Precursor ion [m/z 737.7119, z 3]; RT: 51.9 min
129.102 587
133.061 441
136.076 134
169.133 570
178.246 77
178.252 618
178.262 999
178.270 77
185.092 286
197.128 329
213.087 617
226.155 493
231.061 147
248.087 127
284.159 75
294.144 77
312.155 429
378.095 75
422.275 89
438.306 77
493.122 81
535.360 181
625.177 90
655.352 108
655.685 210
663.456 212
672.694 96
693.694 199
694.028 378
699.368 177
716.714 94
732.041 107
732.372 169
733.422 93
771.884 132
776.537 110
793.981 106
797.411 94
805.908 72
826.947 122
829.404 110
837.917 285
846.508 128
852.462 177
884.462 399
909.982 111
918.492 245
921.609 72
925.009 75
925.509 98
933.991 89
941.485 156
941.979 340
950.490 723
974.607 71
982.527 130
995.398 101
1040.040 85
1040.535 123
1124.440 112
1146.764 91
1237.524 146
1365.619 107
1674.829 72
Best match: DPVPKPVIKIEKIEDM[Oxidation]DDN
Estimated confidence: confident
Other contenders: n/a
Chemical formula: C96H159N23O34S | Theoretical neutral mass: 2210.1141 Da | Error: -0.1 ppm | Backbone bonds with an ion: 13 of 18 | Source protein: CD48 antigen (CD48, P09326) | Position in protein: 129-147 | Taxon: Homo sapiens | Precursor neutral mass: 2210.114 Da | Stretches of unproven order: P4-K5, P6-V7, K12-E14, D15-M16
Fragment assignments: 133.061 y1, 248.087 y2, 625.177 y5, 995.398 y8, 1124.440 y9, 1237.524 y10, 1365.619 y11, 1674.829 y14, 837.917 y14++, 950.490 y16++, 699.368 y18+++, 213.087 b2, 312.155 b3, 733.422 b7, 846.508 b8, 974.607 b9, 793.981 b14++, 925.009 b16++, 982.527 b17++, 1040.040 b18++, 231.061 y2-NH3, 493.122 y4-NH3, 829.404 y14-NH3++, 918.492 y16-CH4SO++, 941.485 y16-H2O++, 941.979 y16-NH3++, 294.144 b3-H2O, 185.092 a2, 284.159 a3, 732.041 precursor-NH3+++, 169.133 int(PV-CO), 197.128 int(PV), 226.155 int(PK), 378.095 int(DM[Oxidation]D), 422.275 int(PVPK), 438.306 int(KPVI), 535.360 int(PKPVI), 663.456 int(PKPVIK), 732.372 precursor-NH3+++ M+1, 925.509 b16++ M+1, 1040.535 b18++ M+1

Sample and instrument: The sample was prepared from Homo sapiens. Experimental condition: material: brain tumor tissue; clinical group: medulloblastoma; extract: HLA class II immunoprecipitation (Tü39 and L243). Enzyme: none (no digestion step). How were the spectra acquired? On Orbitrap Fusion Lumos, using HCD.